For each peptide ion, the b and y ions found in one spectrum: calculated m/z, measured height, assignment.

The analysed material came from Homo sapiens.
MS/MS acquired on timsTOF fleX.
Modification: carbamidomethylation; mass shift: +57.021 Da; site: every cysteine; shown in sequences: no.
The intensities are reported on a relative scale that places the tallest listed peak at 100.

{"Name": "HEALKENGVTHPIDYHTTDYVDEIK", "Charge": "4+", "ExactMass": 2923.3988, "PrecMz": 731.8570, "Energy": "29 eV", "moz": [338.1459,389.2395,440.2196,451.2299,603.3348,692.3250,766.3981,852.9207,854.9069,881.4251,982.4728,1083.5205], "y": [62.7,17.3,9.1,66.4,48.2,82.7,48.2,69.1,100.0,53.6,29.1,97.3], "label": ["b3","y3","b8++","b4","y5","y11++","y6","b15++","y14++","y7","y8","y9"]}

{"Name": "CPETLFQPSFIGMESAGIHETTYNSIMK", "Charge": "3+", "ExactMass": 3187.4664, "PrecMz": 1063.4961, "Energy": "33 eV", "moz": [387.1333,488.1810,592.3123,601.2650,612.2899,748.3334,856.4233,876.3920,1157.0481,1221.0774], "y": [49.6,19.1,46.6,16.0,55.7,16.0,64.9,100.0,52.7,40.5], "label": ["b3","b4","y5","b5","y10++","b6","y7","b7","y21++","y22++"]}

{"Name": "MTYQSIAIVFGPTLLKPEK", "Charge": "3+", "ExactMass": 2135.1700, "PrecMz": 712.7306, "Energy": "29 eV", "moz": [233.0954,373.2082,491.8002,524.2173,611.2494,706.9292,795.3705,806.9872,871.0165,925.5717,952.5482,982.5931,1003.0721,1129.6616,1612.9673], "y": [89.4,42.4,62.4,98.8,47.1,89.4,25.9,100.0,68.2,80.0,88.2,23.5,67.0,24.7,78.8], "label": ["b2","y3","y9++","b4","b5","y13++","b7","y15++","y16++","y8","y17++","y9","y18++","y10","y15"]}